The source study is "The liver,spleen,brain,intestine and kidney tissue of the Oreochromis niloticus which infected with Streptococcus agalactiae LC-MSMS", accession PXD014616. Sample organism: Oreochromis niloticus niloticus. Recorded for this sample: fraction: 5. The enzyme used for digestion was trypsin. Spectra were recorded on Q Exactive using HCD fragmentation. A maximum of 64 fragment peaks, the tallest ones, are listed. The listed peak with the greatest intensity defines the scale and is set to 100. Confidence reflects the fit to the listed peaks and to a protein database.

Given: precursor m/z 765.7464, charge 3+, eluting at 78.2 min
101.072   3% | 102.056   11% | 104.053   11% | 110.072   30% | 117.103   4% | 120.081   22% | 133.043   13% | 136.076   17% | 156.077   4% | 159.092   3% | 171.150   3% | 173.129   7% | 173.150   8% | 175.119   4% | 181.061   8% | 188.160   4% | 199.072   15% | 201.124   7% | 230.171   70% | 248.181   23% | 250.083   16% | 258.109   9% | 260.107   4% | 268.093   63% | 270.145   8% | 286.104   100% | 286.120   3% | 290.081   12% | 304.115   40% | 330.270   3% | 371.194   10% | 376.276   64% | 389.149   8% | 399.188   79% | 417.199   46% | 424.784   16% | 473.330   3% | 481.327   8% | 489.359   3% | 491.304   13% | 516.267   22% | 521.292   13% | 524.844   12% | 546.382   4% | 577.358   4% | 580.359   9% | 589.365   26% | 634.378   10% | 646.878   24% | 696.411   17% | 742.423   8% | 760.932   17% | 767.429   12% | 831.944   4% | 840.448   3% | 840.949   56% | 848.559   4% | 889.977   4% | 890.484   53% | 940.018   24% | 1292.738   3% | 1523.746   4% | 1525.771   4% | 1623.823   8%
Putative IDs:
* [Acetyl]-SSSLVVC[Carbamidomethyl]EVDESLK[TMT6plex]DK[TMT6plex] | 0.99
Elemental formula: C92[13C]8H169N21[15N]2O35S; Theoretical neutral mass: 2294.2081 Da; Precursor mass error: +4.0 ppm; Explained intensity: 70%; Cleavages seen: 13 of 15; Source protein: Glia maturation factor (gmfg, I3K5W5); Taxon: Oreochromis niloticus; Precursor neutral mass: 2294.217 Da; Residues the ladder does not order: S1-S3
Fragment ions:
102.056	a_1
133.043	C(cam) immonium
173.129	int(SL-CO)
199.072	b_2-H2O
201.124	int(SL)
230.171	whole tag
260.107	int(VC[Carbamidomethyl])
286.104	b_3-H2O
290.081	int(C[Carbamidomethyl]E)
304.115	b_3
376.276	y_1
389.149	int(VC[Carbamidomethyl]E)
399.188	b_4-H2O
417.199	b_4
424.784	y_3^2+
481.327	y_4^2+
491.304	y_2
516.267	b_5
524.844	y_5^2+
580.359	y_6-H2O^2+
589.365	y_6^2+
646.878	y_7^2+
696.411	y_8^2+
760.932	y_9^2+
831.944	y_10-H2O^2+
840.949	y_10^2+
848.559	y_3
890.484	y_11^2+
940.018	y_12^2+
1292.738	y_7